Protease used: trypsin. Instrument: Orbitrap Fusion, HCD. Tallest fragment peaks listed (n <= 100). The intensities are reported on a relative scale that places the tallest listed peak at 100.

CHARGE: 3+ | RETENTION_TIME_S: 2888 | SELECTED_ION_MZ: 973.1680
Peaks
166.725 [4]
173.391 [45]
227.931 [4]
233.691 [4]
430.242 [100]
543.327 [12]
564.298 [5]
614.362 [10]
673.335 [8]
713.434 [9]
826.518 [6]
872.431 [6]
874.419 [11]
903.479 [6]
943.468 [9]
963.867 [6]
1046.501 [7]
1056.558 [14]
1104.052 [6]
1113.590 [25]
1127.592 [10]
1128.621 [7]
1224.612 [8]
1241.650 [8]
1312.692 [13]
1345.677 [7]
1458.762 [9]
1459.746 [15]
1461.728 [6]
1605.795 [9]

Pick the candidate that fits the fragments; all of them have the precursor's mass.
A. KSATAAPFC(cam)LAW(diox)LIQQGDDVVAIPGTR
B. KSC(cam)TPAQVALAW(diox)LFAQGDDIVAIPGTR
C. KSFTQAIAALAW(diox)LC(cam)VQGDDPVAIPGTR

B. Matches (b and y ions) = 4 for A, 19 for B and 4 for C.

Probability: 0.90
Peaks accounted for: y4 (430.242) | y5 (543.327) | b11++ (564.298) | y6 (614.362) | b12++ (673.335) | y7 (713.434) | y8 (826.518) | b8 (872.431) | b9 (943.468) | b19++ (1046.501) | b10 (1056.558) | y11 (1113.590) | b11 (1127.592) | y12-NH3 (1224.612) | y12 (1241.650) | y13 (1312.692) | b12 (1345.677) | b13 (1458.762) | y14 (1459.746) | b14 (1605.795)